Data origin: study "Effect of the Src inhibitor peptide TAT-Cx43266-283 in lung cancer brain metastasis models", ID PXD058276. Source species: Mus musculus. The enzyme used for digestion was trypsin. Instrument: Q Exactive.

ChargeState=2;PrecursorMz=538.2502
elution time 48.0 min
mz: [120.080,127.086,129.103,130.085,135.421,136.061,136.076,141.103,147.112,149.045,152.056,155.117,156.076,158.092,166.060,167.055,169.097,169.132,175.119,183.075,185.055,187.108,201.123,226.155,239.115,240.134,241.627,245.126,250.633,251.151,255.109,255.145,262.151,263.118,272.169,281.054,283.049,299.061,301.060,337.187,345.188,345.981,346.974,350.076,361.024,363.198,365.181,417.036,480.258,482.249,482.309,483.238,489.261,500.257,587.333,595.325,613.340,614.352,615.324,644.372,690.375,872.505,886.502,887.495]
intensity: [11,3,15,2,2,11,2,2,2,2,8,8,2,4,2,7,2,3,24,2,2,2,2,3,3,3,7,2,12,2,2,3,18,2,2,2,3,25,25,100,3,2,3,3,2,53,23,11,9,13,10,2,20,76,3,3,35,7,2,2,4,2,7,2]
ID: (pyro)-QAS(ph)LLHTSR 99%
Monoisotopic mass: 1074.4859 Da | Error: -0.1 ppm | Explained intensity: 48% | Backbone bonds with an ion: 7 of 8 | Residues whose order the peaks leave open: Q1-A2
Interpreted peaks:
158.09,y1-17
175.12,y1
183.08,b2
239.12,internal-HT
241.63,y4-18^2
245.13,y2-17
250.63,y4^2
251.15,internal-LH
262.15,y2
345.19,y3-18
350.08,b3
363.20,y3
365.18,b4-98
482.25,y4-18
489.26,p-98^2
500.26,y4
595.33,y5-18
613.34,y5
615.32,b6-98